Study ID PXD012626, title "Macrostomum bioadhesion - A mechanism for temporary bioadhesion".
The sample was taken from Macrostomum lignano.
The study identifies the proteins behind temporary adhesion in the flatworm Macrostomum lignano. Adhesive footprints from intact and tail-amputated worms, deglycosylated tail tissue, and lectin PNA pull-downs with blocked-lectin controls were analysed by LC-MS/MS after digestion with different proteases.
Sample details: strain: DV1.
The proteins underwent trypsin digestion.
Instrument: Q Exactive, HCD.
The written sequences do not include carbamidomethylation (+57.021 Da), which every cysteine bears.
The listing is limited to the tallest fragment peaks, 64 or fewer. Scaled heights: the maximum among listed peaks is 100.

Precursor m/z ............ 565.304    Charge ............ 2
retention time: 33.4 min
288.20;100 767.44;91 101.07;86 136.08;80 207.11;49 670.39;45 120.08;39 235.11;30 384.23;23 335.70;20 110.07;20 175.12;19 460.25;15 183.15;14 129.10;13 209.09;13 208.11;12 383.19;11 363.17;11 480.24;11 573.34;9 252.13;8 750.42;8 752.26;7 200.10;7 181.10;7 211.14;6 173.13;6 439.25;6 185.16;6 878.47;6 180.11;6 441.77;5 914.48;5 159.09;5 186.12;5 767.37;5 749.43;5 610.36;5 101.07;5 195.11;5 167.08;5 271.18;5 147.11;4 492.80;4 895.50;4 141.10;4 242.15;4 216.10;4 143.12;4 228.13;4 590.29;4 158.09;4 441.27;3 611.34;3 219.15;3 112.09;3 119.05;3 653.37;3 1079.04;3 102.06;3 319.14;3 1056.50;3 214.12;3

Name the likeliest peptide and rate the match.
YAQPPLGDLR
ID confidence: 99%

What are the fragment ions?
101.07 imm Q, 112.09 imm R-NH3, 136.08 imm Y, 158.09 y1-NH3, 175.12 y1, 183.15 int PL-CO, 195.11 int PP, 200.10 int AQ, 207.11 a2, 211.14 int PL, 235.11 b2, 271.18 y2-NH3, 288.20 y2, 335.70 y6++, 363.17 b3, 383.19 int PLGD, 384.23 y7++, 439.25 y8-H2O++, 460.25 y4, 480.24 int PPLGD, 573.34 y5, 653.37 y6-NH3, 670.39 y6, 749.43 y7-H2O, 750.42 y7-NH3, 767.44 y7, 878.47 y8-NH3, 895.50 y8

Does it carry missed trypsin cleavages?
It has none.

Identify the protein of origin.
Carboxylesterase type B domain-containing protein (BOX15_Mlig018316g3, A0A267G2Z9), residues 2904 to 2913 (other genes whose proteins hold it: 4).

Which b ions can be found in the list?
b2 and b3.

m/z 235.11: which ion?
Assignment for m/z 235.11: b2, i.e. the first 2 residues (YA), charge 1+.